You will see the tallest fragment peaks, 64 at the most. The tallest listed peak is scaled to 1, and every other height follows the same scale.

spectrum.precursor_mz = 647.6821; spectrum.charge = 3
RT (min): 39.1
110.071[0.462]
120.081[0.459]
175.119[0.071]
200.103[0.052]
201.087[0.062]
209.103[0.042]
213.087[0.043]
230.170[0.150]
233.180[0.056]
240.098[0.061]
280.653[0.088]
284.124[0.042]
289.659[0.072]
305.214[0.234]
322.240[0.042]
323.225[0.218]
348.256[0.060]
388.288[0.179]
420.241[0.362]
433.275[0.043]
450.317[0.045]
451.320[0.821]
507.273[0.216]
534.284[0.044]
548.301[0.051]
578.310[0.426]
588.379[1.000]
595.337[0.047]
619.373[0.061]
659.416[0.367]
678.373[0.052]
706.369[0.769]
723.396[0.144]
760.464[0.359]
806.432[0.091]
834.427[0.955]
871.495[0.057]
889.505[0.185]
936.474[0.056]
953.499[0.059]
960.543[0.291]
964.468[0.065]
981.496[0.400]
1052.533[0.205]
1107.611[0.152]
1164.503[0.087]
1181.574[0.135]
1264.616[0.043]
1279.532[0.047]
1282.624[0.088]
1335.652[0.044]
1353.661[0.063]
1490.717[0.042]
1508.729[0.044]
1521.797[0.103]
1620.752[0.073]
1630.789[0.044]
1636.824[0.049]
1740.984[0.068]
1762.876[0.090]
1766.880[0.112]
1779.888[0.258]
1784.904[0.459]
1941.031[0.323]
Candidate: [+304.2071]-N[+0.9840]SAQQFAETAHK[+304.2071] (99%)
Precursor mass error: -0.2 ppm; Share of listed intensity explained: 76%; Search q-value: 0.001
Peak labels:
  110.071 imm. H
  120.081 imm. F
  200.103 int AQ
  201.087 int AE
  209.103 int AH
  305.214 tag ion
  420.241 b1+
  451.320 y1+
  507.273 b2+
  578.310 b3+
  588.379 y2+
  659.416 y3+
  678.373 a4+
  706.369 b4+
  760.464 y4+
  806.432 a5+
  834.427 b5+
  871.495 y5-H2O+
  889.505 y5+
  953.499 a6+
  960.543 y6+
  964.468 b6-NH3+
  981.496 b6+
  1052.533 b7+
  1107.611 y7+
  1181.574 b8+
  1264.616 b9-H2O+
  1282.624 b9+
  1335.652 b10-H2O+
  1353.661 b10+
  1490.717 b11+
  1521.797 y11+
  1941.031 prec+

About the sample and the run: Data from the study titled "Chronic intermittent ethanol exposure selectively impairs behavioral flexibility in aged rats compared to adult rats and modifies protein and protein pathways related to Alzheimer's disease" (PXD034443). The sample material stems from Rattus norvegicus. Recorded for this sample: material: hippocampus; time: young adult (8 weeks old at start); tmt mix: ethanol gavage and water gavage rats; fraction: 19. The proteins were cleaved with trypsin. Which instrument? Q Exactive HF.